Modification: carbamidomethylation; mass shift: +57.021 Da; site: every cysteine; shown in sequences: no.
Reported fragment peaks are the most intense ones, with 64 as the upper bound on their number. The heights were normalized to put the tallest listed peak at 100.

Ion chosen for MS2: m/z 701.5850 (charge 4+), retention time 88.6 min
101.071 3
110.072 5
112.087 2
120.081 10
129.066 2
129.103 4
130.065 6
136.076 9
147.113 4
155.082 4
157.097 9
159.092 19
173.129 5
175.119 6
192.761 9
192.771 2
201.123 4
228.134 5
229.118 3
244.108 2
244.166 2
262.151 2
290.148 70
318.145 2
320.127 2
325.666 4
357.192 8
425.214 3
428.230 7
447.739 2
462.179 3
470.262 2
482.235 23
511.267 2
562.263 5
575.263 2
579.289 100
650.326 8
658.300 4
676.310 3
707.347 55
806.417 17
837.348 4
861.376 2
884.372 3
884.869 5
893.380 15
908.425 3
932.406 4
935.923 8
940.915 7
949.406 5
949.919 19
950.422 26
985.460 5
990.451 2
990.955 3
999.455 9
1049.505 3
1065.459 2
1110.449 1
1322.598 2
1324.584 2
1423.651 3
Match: LGWAM[+15.9949]TSADLNQDGHGDLVVGAPGYSR (99%)
Modified residues: oxidation on M5 | Elemental formula: C120H183N35O41S | Theoretical neutral mass: 2802.3031 Da | Error: +2.8 ppm | Matched intensity: 86% | From protein: Phosphatidylinositol-glycan-specific phospholipase D (GPLD1, P80108) | Location: 381-407 | Precursor neutral mass: 2802.311 Da
Peak labels: 175.119 y1; 262.151 y2; 425.214 y3; 482.235 y4; 579.289 y5; 290.148 y5²⁺; 650.326 y6; 325.666 y6²⁺; 707.347 y7; 806.417 y8; 357.192 b3; 428.230 b4; 575.263 b5; 676.310 b6; 949.406 b9; 893.380 b17²⁺; 949.919 b18²⁺; 999.455 b19²⁺; 562.263 y5-NH3; 511.267 b5-CH4SO; 658.300 b6-H2O; 884.372 b17-H2O²⁺; 884.869 b17-NH3²⁺; 940.915 b18-H2O²⁺; 990.451 b19-H2O²⁺; 129.066 internal GA; 129.103 internal VG-CO; 155.082 internal PG; 157.097 internal VG; 201.123 internal DL-CO; 228.134 internal LN; 229.118 internal DL; 244.108 internal GW; 318.145 internal PGY; 320.127 internal AM[+15.9949]T; 462.179 internal GWAM[+15.9949]; 101.071 Q immonium; 110.072 H immonium; 112.087 R-NH3 immonium; 136.076 Y immonium; 159.092 W immonium; 950.422 b18²⁺ M+1; 990.955 b19-H2O²⁺ M+1

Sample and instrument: Biological source: Homo sapiens. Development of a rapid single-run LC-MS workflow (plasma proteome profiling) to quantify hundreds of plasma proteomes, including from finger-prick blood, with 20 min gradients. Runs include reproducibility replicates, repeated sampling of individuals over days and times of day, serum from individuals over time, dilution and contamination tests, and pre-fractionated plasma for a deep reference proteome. Sample conditions: extract: depleted plasma, basic reversed-phase peptide fraction; fraction: 1. Enzymatic digestion was performed using trypsin. Spectra were acquired by HCD fragmentation.